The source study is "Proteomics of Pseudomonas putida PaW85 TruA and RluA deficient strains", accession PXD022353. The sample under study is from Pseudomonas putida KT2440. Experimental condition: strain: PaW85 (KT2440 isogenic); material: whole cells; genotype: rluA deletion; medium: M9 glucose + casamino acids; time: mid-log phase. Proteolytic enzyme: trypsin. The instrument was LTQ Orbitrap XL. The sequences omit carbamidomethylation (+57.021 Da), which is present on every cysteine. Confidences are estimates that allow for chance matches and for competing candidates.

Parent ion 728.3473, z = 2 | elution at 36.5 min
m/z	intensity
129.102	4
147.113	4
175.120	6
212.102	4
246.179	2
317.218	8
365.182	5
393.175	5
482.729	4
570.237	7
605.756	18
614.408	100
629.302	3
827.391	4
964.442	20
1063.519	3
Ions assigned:
147.113: y1
246.179: y2
317.218: y3
827.391: y7
964.442: y8
482.729: y8^2
1063.519: y9
393.175: b4
629.302: b6
570.237: b10^2
605.756: b11^2
129.102: y1-H2O
212.102: b3-H2O
365.182: a4
Likeliest peptide: ASAYVHEEHDAVK - confident, 99%
PTMs: none | Theoretical neutral mass: 1454.6790 Da | Bond coverage: 6 of 12 | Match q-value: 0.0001 | From protein: Glutamyl-tRNA reductase (hemA, Q88PW6) | Protein positions: 84-96 | Organism: Pseudomonas putida | Observed mass: 1454.680 Da